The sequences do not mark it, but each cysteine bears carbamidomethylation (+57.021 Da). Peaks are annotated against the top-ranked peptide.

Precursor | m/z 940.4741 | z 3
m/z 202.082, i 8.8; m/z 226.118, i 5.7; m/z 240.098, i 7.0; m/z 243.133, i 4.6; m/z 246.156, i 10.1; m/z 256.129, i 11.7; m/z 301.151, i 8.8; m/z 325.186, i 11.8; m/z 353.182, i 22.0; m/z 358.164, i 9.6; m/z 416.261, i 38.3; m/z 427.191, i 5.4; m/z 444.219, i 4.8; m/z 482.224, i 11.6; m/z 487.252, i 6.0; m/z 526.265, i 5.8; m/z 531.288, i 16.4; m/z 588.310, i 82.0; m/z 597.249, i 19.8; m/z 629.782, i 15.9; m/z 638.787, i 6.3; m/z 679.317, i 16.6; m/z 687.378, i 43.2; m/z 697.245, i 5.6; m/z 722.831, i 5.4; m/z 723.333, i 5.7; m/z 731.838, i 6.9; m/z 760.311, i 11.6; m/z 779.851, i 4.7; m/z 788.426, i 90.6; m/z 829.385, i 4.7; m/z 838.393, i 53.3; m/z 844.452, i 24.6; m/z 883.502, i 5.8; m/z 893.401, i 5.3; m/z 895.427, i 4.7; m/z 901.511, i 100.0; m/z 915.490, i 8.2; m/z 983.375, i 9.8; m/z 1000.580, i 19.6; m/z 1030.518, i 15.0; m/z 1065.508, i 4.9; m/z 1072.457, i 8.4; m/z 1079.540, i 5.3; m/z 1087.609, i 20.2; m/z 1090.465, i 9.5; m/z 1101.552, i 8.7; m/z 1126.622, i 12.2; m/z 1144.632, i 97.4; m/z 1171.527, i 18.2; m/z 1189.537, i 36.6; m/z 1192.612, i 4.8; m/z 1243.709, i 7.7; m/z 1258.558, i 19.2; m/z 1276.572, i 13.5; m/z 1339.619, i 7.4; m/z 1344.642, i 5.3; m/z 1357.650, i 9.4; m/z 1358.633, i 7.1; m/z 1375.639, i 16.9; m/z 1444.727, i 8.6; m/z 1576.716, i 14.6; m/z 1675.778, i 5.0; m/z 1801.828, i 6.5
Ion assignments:
246.156: y2 +AR
416.261: y4 +GI
531.288: y5 +D
588.310: y6 +G
687.378: y7 +V
788.426: y8 +T
901.511: y9 +L
1000.580: y10 +V
1087.609: y11 +S
1144.632: y12 +G
1243.709: y13 +V
240.098: b2 +[Gln->pyro-Glu]-QQ
353.182: b3 +I
482.224: b4 +E
597.249: b5 +D
760.311: b6 +Y
1090.465: b9 +DKS
1189.537: b10 +V
1276.572: b11 +S
638.787: b11++
1375.639: b12 +V
731.838: b13++ +S
1576.716: b14 +N
1675.778: b15 +V
838.393: b15++
883.502: y9-H2O
1126.622: y12-H2O
1072.457: b9-H2O
1171.527: b10-H2O
1258.558: b11-H2O
629.782: b11-H2O++
679.317: b12-H2O++
722.831: b13-H2O++
779.851: b14-H2O++
829.385: b15-H2O++
1801.828: b17-H2O
325.186: a3
202.082: int SN
243.133: int IE
301.151: int VSN
723.333: b13-H2O++ 13C
Candidate sequences:
1) [Gln->pyro-Glu]-QQIEDYDKSVSVSNVGSVLTVGDGIAR, 99%
Formula: C120H195N33O45; Precursor mass error: +0.7 ppm; Share of listed intensity explained: 83%; Cleavages seen: 21 of 26

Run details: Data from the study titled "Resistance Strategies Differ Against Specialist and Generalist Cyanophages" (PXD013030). The sample: organism: Synechococcus; treatment: cyanophage infection. Proteolysis: trypsin. Instrument: Q Exactive (fragmentation by HCD).